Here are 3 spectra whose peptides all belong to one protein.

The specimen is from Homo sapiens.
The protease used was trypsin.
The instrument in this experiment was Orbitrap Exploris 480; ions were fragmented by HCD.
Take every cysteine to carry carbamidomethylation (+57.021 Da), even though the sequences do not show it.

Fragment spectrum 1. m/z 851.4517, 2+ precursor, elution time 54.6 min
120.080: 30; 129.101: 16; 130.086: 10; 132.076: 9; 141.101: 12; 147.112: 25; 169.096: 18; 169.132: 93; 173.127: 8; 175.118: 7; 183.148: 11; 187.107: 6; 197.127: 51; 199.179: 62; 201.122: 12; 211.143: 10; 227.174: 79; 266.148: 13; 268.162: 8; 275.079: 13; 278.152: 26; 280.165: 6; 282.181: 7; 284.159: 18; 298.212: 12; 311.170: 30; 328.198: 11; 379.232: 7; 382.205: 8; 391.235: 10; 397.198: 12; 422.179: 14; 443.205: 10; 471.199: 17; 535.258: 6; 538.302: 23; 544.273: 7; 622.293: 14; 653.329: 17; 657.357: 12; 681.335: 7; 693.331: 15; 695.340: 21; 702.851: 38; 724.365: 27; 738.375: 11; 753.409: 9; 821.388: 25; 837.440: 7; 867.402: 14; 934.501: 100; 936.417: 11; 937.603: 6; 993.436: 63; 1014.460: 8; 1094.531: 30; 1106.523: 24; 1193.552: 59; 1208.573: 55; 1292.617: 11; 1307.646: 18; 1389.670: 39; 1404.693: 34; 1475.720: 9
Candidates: {"LLAPVNCPIADFLMK": "99%"}
Peak annotations:
120.080: 30 "imm. F"; 129.101: 16 "y1-H2O"; 130.086: 10 "y1-NH3"; 132.076: 9 "unassigned"; 141.101: 12 "int(AP-CO)"; 147.112: 25 "y1"; 169.096: 18 "int(AP)"; 169.132: 93 "int(PV-CO)"; 173.127: 8 "unassigned"; 175.118: 7 "unassigned"; 183.148: 11 "int(PI-CO)"; 187.107: 6 "unassigned"; 197.127: 51 "int(PV)"; 199.179: 62 "a2"; 201.122: 12 "unassigned"; 211.143: 10 "int(PI)"; 227.174: 79 "b2"; 266.148: 13 "unassigned"; 268.162: 8 "int(APV)"; 275.079: 13 "int(NC)"; 278.152: 26 "y2"; 280.165: 6 "unassigned"; 282.181: 7 "int(LAP)"; 284.159: 18 "unassigned"; 298.212: 12 "b3"; 311.170: 30 "int(PVN)"; 328.198: 11 "unassigned"; 379.232: 7 "unassigned"; 382.205: 8 "int(APVN)"; 391.235: 10 "y3"; 397.198: 12 "unassigned"; 422.179: 14 "unassigned"; 443.205: 10 "unassigned"; 471.199: 17 "int(PVNC)"; 535.258: 6 "unassigned"; 538.302: 23 "y4"; 544.273: 7 "int(PIADF)"; 622.293: 14 "unassigned"; 653.329: 17 "y5"; 657.357: 12 "int(PIADFL)"; 681.335: 7 "int(PVNCPI)"; 693.331: 15 "unassigned"; 695.340: 21 "unassigned"; 702.851: 38 "y12++"; 724.365: 27 "y6"; 738.375: 11 "y13++"; 753.409: 9 "unassigned"; 821.388: 25 "unassigned"; 837.440: 7 "unassigned"; 867.402: 14 "unassigned"; 934.501: 100 "y8"; 936.417: 11 "unassigned"; 937.603: 6 "unassigned"; 993.436: 63 "unassigned"; 1014.460: 8 "unassigned"; 1094.531: 30 "y9"; 1106.523: 24 "unassigned"; 1193.552: 59 "unassigned"; 1208.573: 55 "y10"; 1292.617: 11 "unassigned"; 1307.646: 18 "y11"; 1389.670: 39 "unassigned"; 1404.693: 34 "y12"; 1475.720: 9 "y13"

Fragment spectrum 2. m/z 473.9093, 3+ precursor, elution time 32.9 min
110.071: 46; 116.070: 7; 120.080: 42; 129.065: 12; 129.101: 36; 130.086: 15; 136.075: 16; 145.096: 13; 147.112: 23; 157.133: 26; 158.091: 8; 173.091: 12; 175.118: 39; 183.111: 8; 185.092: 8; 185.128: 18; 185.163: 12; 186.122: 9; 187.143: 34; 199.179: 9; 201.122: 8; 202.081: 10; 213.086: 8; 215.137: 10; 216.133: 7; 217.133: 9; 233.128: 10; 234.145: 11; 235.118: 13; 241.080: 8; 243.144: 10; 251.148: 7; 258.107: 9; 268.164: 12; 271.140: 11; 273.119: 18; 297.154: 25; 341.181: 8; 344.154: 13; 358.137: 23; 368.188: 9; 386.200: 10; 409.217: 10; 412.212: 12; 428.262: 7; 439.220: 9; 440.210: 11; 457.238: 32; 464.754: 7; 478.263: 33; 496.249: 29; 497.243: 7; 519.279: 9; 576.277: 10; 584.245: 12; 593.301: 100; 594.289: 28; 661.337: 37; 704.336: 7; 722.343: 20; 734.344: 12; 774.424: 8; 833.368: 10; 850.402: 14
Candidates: {"LASNALQEPSSFR": "99%"}
Peak annotations:
110.071: 46 "unassigned"; 116.070: 7 "unassigned"; 120.080: 42 "imm. F"; 129.065: 12 "unassigned"; 129.101: 36 "unassigned"; 130.086: 15 "unassigned"; 136.075: 16 "unassigned"; 145.096: 13 "unassigned"; 147.112: 23 "unassigned"; 157.133: 26 "a2"; 158.091: 8 "y1-NH3"; 173.091: 12 "unassigned"; 175.118: 39 "y1"; 183.111: 8 "unassigned"; 185.092: 8 "unassigned"; 185.128: 18 "b2"; 185.163: 12 "unassigned"; 186.122: 9 "unassigned"; 187.143: 34 "unassigned"; 199.179: 9 "unassigned"; 201.122: 8 "unassigned"; 202.081: 10 "unassigned"; 213.086: 8 "unassigned"; 215.137: 10 "unassigned"; 216.133: 7 "unassigned"; 217.133: 9 "unassigned"; 233.128: 10 "unassigned"; 234.145: 11 "unassigned"; 235.118: 13 "unassigned"; 241.080: 8 "unassigned"; 243.144: 10 "unassigned"; 251.148: 7 "unassigned"; 258.107: 9 "unassigned"; 268.164: 12 "unassigned"; 271.140: 11 "unassigned"; 273.119: 18 "int(ASN)"; 297.154: 25 "y5++"; 341.181: 8 "unassigned"; 344.154: 13 "int(ASNA)"; 358.137: 23 "unassigned"; 368.188: 9 "b4-H2O"; 386.200: 10 "b4"; 409.217: 10 "y3"; 412.212: 12 "unassigned"; 428.262: 7 "unassigned"; 439.220: 9 "unassigned"; 440.210: 11 "b5-NH3"; 457.238: 32 "b5"; 464.754: 7 "unassigned"; 478.263: 33 "unassigned"; 496.249: 29 "y4"; 497.243: 7 "unassigned"; 519.279: 9 "unassigned"; 576.277: 10 "y5-NH3"; 584.245: 12 "unassigned"; 593.301: 100 "y5"; 594.289: 28 "unassigned"; 661.337: 37 "unassigned"; 704.336: 7 "y6-H2O"; 722.343: 20 "y6"; 734.344: 12 "unassigned"; 774.424: 8 "unassigned"; 833.368: 10 "y7-NH3"; 850.402: 14 "y7"

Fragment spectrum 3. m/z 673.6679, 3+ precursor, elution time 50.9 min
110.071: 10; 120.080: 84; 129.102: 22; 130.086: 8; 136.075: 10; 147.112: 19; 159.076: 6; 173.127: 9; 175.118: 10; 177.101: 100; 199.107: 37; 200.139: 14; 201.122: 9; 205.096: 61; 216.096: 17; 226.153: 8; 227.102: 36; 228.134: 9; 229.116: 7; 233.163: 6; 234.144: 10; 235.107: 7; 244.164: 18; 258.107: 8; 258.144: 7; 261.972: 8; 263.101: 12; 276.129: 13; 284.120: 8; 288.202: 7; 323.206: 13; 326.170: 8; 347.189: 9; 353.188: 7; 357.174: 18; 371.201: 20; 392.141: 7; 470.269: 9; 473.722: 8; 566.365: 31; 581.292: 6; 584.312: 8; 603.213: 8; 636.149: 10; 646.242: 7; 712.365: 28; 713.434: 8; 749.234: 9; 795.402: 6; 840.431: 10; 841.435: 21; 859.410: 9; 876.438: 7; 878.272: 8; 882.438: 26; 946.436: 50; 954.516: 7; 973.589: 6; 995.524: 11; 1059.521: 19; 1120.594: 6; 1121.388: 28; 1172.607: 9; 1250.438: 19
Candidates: {"GFASQVEQLISM[Oxidation]GANVHSK": "99%"}
Peak annotations:
110.071: 10 "imm. H"; 120.080: 84 "imm. F"; 129.102: 22 "y1-H2O"; 130.086: 8 "y1-NH3"; 136.075: 10 "unassigned"; 147.112: 19 "y1"; 159.076: 6 "int(AS)"; 173.127: 9 "int(IS-CO)"; 175.118: 10 "unassigned"; 177.101: 100 "a2"; 199.107: 37 "unassigned"; 200.139: 14 "int(QV-CO)"; 201.122: 9 "int(IS)"; 205.096: 61 "b2"; 216.096: 17 "int(SQ)"; 226.153: 8 "unassigned"; 227.102: 36 "unassigned"; 228.134: 9 "int(QV)"; 229.116: 7 "int(VE)"; 233.163: 6 "unassigned"; 234.144: 10 "y2"; 235.107: 7 "unassigned"; 244.164: 18 "unassigned"; 258.107: 8 "int(EQ)"; 258.144: 7 "unassigned"; 261.972: 8 "unassigned"; 263.101: 12 "unassigned"; 276.129: 13 "b3"; 284.120: 8 "unassigned"; 288.202: 7 "unassigned"; 323.206: 13 "unassigned"; 326.170: 8 "unassigned"; 347.189: 9 "unassigned"; 353.188: 7 "y3-H2O"; 357.174: 18 "int(QVE)"; 371.201: 20 "y3"; 392.141: 7 "unassigned"; 470.269: 9 "y4"; 473.722: 8 "y9++"; 566.365: 31 "unassigned"; 581.292: 6 "unassigned"; 584.312: 8 "y5"; 603.213: 8 "unassigned"; 636.149: 10 "unassigned"; 646.242: 7 "unassigned"; 712.365: 28 "y7"; 713.434: 8 "unassigned"; 749.234: 9 "unassigned"; 795.402: 6 "y8-CH4SO"; 840.431: 10 "unassigned"; 841.435: 21 "unassigned"; 859.410: 9 "y8"; 876.438: 7 "unassigned"; 878.272: 8 "unassigned"; 882.438: 26 "y9-CH4SO"; 946.436: 50 "y9"; 954.516: 7 "unassigned"; 973.589: 6 "unassigned"; 995.524: 11 "y10-CH4SO"; 1059.521: 19 "y10"; 1120.594: 6 "unassigned"; 1121.388: 28 "unassigned"; 1172.607: 9 "y11"; 1250.438: 19 "unassigned"

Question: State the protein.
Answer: 3'-5' RNA helicase YTHDC2 (YTHDC2, Q9H6S0).

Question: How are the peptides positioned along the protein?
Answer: GFASQVEQLISMGANVHSK (518-536), LLAPVNCPIADFLMK (782-796), LASNALQEPSSFR (1069-1081).

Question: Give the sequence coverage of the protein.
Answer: Residues covered: 47; residues in the protein: 1430; coverage: 3%.